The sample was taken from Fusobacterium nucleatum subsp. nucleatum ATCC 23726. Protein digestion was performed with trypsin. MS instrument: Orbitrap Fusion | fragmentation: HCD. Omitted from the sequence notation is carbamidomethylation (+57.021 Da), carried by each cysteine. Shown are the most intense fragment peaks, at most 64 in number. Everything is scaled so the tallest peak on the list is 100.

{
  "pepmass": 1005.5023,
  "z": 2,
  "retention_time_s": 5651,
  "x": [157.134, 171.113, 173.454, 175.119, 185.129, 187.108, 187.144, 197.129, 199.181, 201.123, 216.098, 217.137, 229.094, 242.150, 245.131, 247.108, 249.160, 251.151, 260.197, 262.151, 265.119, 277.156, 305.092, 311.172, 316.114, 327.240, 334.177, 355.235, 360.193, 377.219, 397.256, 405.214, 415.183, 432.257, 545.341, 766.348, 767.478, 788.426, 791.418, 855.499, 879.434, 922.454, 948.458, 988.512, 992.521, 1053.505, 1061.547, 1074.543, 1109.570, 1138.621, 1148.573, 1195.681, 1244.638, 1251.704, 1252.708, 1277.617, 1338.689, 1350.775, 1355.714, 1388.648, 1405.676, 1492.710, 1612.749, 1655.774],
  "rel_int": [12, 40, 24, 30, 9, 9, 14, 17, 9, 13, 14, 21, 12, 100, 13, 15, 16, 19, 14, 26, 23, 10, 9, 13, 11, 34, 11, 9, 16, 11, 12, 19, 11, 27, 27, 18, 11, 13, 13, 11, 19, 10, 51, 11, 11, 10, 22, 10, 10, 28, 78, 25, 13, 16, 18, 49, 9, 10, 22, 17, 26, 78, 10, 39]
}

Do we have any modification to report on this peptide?
Nope.

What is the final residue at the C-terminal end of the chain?
R, that is, arginine.

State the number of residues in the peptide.
It has 18 residues.

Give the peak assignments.
157.134 int AI-CO
171.113 b2
175.119 y1
185.129 int AI
201.123 int SI
216.098 int SQ
242.150 b3
249.160 int IY-CO
262.151 y2
277.156 int IY
327.240 a4
355.235 b4
405.214 int GAIY
432.257 y4
545.341 y5
788.426 y7
948.458 y8
1061.547 y9
1148.573 y10
1277.617 y11
1388.648 y12-NH3
1405.676 y12
1492.710 y13
1655.774 y14

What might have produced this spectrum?
IGAIYSQESICNELGISR
Reliability: very high

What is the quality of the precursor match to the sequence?
Computed m/z 1005.5017, giving +0.6 ppm error.

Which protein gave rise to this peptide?
FCD domain protein (HMPREF0397_1554, D5REB9), residues 37 to 54.